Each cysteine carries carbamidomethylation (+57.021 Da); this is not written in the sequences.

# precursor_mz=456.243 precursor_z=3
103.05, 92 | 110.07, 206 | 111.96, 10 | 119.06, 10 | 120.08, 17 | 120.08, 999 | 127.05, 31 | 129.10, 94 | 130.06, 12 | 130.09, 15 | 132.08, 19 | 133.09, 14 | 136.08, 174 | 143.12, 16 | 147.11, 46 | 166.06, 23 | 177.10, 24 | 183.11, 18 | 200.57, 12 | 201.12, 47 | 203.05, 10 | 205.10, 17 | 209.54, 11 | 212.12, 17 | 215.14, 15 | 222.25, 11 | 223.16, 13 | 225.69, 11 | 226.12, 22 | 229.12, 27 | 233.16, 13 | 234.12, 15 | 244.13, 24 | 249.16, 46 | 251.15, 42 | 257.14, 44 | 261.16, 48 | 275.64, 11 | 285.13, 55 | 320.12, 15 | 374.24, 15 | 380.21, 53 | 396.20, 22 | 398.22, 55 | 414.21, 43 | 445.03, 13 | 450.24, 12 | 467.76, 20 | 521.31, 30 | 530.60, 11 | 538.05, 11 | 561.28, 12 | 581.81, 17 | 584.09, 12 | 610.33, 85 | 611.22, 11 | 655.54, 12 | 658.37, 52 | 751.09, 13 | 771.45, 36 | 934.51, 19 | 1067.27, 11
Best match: FGDLYIHFLNK
Confidence in the match: almost certain
Next best: n/a
Intensity explained: 78%
Backbone bonds with an ion: 10 of 10
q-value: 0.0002
Source protein: T-complex protein 1 subunit theta (bma-cct-8, A0A0J9Y538)
Location: 297-307
Taxon: Brugia malayi
Neutral mass: 1365.707 Da
Order taken from the database: none
Fragment assignments:
103.05, 92 "?" | 110.07, 206 "immonium H" | 111.96, 10 "?" | 119.06, 10 "?" | 120.08, 17 "?" | 120.08, 999 "immonium F" | 127.05, 31 "?" | 129.10, 94 "y_1-H2O" | 130.06, 12 "?" | 130.09, 15 "y_1-NH3" | 132.08, 19 "?" | 133.09, 14 "?" | 136.08, 174 "immonium Y" | 143.12, 16 "?" | 147.11, 46 "y_1" | 166.06, 23 "?" | 177.10, 24 "a_2" | 183.11, 18 "?" | 200.57, 12 "?" | 201.12, 47 "int(DL-CO)" | 203.05, 10 "?" | 205.10, 17 "b_2" | 209.54, 11 "?" | 212.12, 17 "?" | 215.14, 15 "?" | 222.25, 11 "?" | 223.16, 13 "int(IH-CO)" | 225.69, 11 "?" | 226.12, 22 "?" | 229.12, 27 "int(DL)" | 233.16, 13 "?" | 234.12, 15 "?" | 244.13, 24 "y_2-NH3" | 249.16, 46 "?" | 251.15, 42 "int(IH)" | 257.14, 44 "int(HF-CO)" | 261.16, 48 "y_2" | 275.64, 11 "?" | 285.13, 55 "int(HF)" | 320.12, 15 "b_3" | 374.24, 15 "y_3" | 380.21, 53 "?" | 396.20, 22 "?" | 398.22, 55 "int(IHF)" | 414.21, 43 "int(YIH)" | 445.03, 13 "?" | 450.24, 12 "p-H2O+++" | 467.76, 20 "y_7++" | 521.31, 30 "y_4" | 530.60, 11 "?" | 538.05, 11 "?" | 561.28, 12 "int(YIHF)" | 581.81, 17 "y_9++" | 584.09, 12 "?" | 610.33, 85 "y_10++" | 611.22, 11 "?" | 655.54, 12 "?" | 658.37, 52 "y_5" | 751.09, 13 "?" | 771.45, 36 "y_6" | 934.51, 19 "y_7" | 1067.27, 11 "?"

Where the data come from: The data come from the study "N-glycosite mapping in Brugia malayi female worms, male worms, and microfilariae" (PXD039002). The sample analysed here came from Brugia malayi. Conditions of this sample: material: microfilariae; time: microfilariae; treatment: PNGase F deglycosylation in 18O water; extract: total tryptic peptides (no enrichment). For digestion, trypsin was used. Recorded with HCD fragmentation (instrument: Q Exactive).